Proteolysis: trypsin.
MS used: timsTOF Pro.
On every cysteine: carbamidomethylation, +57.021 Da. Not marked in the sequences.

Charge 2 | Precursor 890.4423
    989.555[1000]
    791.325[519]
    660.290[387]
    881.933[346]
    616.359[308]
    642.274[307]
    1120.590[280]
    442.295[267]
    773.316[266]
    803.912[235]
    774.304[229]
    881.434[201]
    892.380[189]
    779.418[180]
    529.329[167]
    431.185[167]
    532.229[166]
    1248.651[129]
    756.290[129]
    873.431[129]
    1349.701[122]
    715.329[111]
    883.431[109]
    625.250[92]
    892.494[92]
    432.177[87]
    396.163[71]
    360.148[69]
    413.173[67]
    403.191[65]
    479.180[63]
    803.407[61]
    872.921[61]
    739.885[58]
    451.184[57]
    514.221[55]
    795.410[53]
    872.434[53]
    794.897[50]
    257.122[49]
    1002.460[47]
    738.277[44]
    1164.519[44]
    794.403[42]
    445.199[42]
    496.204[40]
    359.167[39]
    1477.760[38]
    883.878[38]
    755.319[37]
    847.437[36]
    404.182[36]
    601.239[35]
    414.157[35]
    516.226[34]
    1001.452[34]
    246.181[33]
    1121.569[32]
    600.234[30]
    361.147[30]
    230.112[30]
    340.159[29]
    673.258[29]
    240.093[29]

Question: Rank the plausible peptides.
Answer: SSQGATQMPLYSSPVVK (confidence 99%)

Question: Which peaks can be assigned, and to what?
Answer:
  230.112 int. TQ
  246.181 y2
  257.122 int. QGA
  360.148 b4
  361.147 int. TQM
  403.191 a5
  413.173 b5-H2O
  414.157 b5-NH3
  431.185 b5
  442.295 y4
  514.221 b6-H2O
  529.329 y5
  532.229 b6
  616.359 y6
  642.274 b7-H2O
  660.290 b7
  773.316 b8-H2O
  774.304 b8-NH3
  779.418 y7
  791.325 b8
  794.403 y15-H2O 2+
  794.897 y15-NH3 2+
  803.407 y15 2+
  881.434 p-H2O 2+
  881.933 p-NH3 2+
  892.494 y8
  989.555 y9
  1001.452 b10
  1120.590 y10
  1164.519 b11
  1248.651 y11
  1349.701 y12
  1477.760 y14